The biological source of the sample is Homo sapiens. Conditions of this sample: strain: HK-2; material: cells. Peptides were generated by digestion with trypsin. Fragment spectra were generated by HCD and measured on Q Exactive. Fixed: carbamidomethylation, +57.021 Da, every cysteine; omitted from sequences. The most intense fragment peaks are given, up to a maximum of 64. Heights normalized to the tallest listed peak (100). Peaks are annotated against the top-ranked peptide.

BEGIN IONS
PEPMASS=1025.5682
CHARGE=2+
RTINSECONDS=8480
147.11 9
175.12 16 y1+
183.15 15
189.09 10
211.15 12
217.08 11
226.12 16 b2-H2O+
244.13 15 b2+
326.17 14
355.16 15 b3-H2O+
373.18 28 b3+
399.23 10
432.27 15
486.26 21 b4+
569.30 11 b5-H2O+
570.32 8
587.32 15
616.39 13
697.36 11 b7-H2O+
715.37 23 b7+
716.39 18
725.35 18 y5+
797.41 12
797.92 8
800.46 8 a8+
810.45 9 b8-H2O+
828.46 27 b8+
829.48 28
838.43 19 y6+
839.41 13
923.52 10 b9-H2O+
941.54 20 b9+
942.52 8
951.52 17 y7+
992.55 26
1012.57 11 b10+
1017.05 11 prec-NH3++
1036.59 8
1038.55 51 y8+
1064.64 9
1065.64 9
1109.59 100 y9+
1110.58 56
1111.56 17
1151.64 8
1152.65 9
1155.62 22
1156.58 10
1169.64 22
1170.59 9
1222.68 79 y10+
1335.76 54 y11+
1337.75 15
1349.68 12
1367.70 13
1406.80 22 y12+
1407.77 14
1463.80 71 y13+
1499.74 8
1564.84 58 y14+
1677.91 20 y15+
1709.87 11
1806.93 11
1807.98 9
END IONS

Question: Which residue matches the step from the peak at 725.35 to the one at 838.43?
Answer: The difference is 113.08, which corresponds to leucine or isoleucine (L/I), residue mass 113.08.

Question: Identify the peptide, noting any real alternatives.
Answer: DKELTGALIASLINCYIR, 0.99

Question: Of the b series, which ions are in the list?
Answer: b2, b3, b4, b7, b8, b9 and b10.